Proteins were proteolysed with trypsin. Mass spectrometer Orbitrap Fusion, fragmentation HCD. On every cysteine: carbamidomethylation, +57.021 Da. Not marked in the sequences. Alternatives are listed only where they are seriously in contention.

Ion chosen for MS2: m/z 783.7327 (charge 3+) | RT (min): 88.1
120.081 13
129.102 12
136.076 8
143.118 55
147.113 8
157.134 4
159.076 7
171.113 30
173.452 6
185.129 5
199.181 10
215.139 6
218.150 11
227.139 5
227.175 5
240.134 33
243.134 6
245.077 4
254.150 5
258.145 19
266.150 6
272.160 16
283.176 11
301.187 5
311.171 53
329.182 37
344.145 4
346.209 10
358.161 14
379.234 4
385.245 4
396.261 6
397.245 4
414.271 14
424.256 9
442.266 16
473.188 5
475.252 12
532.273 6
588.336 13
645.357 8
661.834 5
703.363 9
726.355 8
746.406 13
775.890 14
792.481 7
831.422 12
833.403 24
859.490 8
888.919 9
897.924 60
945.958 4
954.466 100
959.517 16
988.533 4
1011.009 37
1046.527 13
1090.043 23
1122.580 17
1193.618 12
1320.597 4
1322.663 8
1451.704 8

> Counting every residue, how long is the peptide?
21 residues long.

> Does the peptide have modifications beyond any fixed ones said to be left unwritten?
No, none to report.

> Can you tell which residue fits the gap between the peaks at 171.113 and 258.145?
Difference 87.032, in line with serine (S) (residue mass 87.032).

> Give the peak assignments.
147.113 is y1 +K; 218.150 is y2 +A; 346.209 is y3 +Q; 475.252 is y4 +E; 588.336 is y5 +I; 703.363 is y6 +D; 831.422 is y7 +Q; 959.517 is y8 +K; 1122.580 is y9 +Y; 1193.618 is y10 +A; 1322.663 is y11 +E; 661.834 is y11^2+; 1451.704 is y12 +E; 726.355 is y12^2+; 775.890 is y13^2+ +V; 833.403 is y14^2+ +D; 897.924 is y15^2+ +E; 954.466 is y16^2+ +I; 1011.009 is y17^2+ +I; 1046.527 is y18^2+ +A; 1090.043 is y19^2+ +S; 171.113 is b2 +GL; 258.145 is b3 +S; 329.182 is b4 +A; 442.266 is b5 +I; 129.102 is y1-H2O; 888.919 is y15-H2O^2+; 945.958 is y16-NH3^2+; 240.134 is b3-H2O; 311.171 is b4-H2O; 424.256 is b5-H2O; 143.118 is a2; 301.187 is a4; 414.271 is a5; 157.134 is int. AI-CO; 159.076 is int. SA; 185.129 is int. AI; 199.181 is int. II-CO; 215.139 is int. IE-CO; 227.175 is int. II; 243.134 is int. IE; 245.077 is int. ED; 254.150 is int. LSA-H2O; 272.160 is int. LSA; 344.145 is int. EDV; 358.161 is int. IED; 385.245 is int. LSAI; 473.188 is int. EDVE; 136.076 is immonium Y

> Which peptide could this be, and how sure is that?
GLSAIIEDVEEAYKQDIEQAK
Reliability: near certain, 99%

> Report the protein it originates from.
Chromosome partitioning protein ParB (CFH80_03010, A0A2D3W626, Sulfurospirillum cavolei), residues 11 to 31 (shared; other genes: 1).